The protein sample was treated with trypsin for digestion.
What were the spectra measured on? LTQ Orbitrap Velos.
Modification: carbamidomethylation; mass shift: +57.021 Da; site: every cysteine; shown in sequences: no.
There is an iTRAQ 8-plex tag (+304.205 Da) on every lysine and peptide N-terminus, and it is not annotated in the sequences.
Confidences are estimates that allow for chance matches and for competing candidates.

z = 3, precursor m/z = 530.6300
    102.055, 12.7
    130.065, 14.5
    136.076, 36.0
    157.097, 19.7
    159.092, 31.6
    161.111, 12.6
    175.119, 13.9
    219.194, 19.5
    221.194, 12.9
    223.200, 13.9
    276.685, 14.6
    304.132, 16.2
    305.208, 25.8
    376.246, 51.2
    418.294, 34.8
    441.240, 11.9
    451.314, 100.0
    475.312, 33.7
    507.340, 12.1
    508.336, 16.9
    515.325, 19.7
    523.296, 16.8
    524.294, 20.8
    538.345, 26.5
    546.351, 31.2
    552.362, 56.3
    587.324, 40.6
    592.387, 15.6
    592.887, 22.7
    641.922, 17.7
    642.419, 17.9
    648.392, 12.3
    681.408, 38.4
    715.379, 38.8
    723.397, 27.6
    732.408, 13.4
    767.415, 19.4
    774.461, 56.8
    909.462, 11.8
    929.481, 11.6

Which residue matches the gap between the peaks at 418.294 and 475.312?
A residue mass of 57.021, that of glycine (G), matches the observed gap of 57.018.

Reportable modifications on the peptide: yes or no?
Yes, the peptide has oxidation on M3.

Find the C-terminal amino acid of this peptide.
Lysine, written K.

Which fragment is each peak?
{"y1": 451.314, "y2": 552.362, "y2++": 276.685, "y3": 681.408, "b1": 418.294, "b2": 475.312, "b4": 723.397, "immonium E": 102.055, "immonium W": 159.092, "intact tag": 305.208}

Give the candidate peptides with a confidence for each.
LGM(+15.99)TWETK
Certainty: 99%

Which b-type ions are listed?
b1, b2 and b4.

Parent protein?
inositol-3-phosphate synthase (PHATRDRAFT_45120, B7FWI9), residues 83 to 90.